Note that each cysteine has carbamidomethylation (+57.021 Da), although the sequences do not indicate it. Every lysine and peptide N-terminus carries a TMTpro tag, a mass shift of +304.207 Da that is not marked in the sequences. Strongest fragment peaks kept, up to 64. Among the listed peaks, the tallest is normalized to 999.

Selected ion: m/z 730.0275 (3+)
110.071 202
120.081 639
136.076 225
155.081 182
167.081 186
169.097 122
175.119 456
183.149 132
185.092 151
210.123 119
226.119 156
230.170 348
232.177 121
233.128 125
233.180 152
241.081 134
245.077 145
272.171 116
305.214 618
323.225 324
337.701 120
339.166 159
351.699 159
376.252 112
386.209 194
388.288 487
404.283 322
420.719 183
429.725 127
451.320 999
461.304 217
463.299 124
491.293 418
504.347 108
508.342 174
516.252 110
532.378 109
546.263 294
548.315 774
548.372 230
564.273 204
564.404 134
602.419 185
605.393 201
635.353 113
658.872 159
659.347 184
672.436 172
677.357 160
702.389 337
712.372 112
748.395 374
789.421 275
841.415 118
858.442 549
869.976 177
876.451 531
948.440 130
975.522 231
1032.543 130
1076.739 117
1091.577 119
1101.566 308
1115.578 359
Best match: WGPGSSVGS(+79.97)LQALSSSQR (prob. 80%); else WGPGSSVGSLQALSS(+79.97)SQR (prob. 5%)
Positional isomers that this scan does not fully resolve.
Protein match: Nestin (NES, P48681) | Neutral mass: 2187.061 Da
Ion assignments (first sequence): 175.119 y1, 305.214 whole tag, 429.725 y8-H2O^2, 463.299 a1, 491.293 b1, 546.263 y5-H2O, 548.315 b2, 564.273 y5, 659.347 y6-H2O, 677.357 y6, 702.389 b4, 748.395 y7, 789.421 b5, 858.442 b6-H2O, 876.451 b6, 975.522 b7, 1032.543 b8, 1101.566 b9-H3PO4, 1115.578 y11-H3PO4

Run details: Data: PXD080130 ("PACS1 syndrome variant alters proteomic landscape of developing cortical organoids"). Sample from Homo sapiens. The sample: material: cortical organoids. Peptides were generated by digestion with trypsin. Mass spectrometer: Orbitrap Fusion Lumos. Fragmentation method: HCD.